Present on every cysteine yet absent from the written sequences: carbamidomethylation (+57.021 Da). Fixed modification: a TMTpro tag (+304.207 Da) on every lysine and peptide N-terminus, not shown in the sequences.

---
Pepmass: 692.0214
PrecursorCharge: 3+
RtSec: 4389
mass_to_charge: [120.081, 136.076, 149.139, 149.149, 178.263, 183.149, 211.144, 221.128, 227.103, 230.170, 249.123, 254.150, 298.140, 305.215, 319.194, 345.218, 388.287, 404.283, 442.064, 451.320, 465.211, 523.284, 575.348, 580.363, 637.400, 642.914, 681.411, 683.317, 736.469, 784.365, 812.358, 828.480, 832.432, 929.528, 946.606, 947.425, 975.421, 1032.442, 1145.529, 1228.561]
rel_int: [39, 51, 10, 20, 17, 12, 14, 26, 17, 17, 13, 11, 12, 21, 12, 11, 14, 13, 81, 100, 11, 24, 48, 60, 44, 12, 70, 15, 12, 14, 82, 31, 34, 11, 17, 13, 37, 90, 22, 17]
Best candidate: W(diox)CEYGLTFTEK (confidence 0.90)
Modified residues: dioxidation on W1; Chemical formula: C82[13C]14H142N16[15N]4O28S; Monoisotopic mass: 2073.0374 Da; Error: +2.4 ppm; Intensity explained: 63%; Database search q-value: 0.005; Protein match: Non-selective voltage-gated ion channel VDAC2 (Vdac2, Q60930); Location: 76-86; Species: Mus musculus; Precursor neutral mass: 2073.042 Da; Stretches of unproven order: none
Fragment matches: 451.320 -> y1+ +K, 580.363 -> y2+ +E, 681.411 -> y3+ +T, 828.480 -> y4+ +F, 929.528 -> y5+ +T, 523.284 -> b1+ +W(diox), 683.317 -> b2+ +C, 812.358 -> b3+ +E, 975.421 -> b4+ +Y, 1032.442 -> b5+ +G, 1145.529 -> b6+ +L, 1228.561 -> b7-H2O+, 784.365 -> a3+, 947.425 -> a4+, 221.128 -> internal TF-CO, 249.123 -> internal TF, 120.081 -> Imm-F, 136.076 -> Imm-Y, 305.215 -> intact tag

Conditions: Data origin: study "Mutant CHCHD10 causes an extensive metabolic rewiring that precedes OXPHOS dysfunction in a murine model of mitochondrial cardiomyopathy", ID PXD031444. The sample was taken from Mus musculus. Recorded for this sample: material: heart. The proteins underwent trypsin digestion. Acquisition: HCD on Orbitrap Fusion Lumos.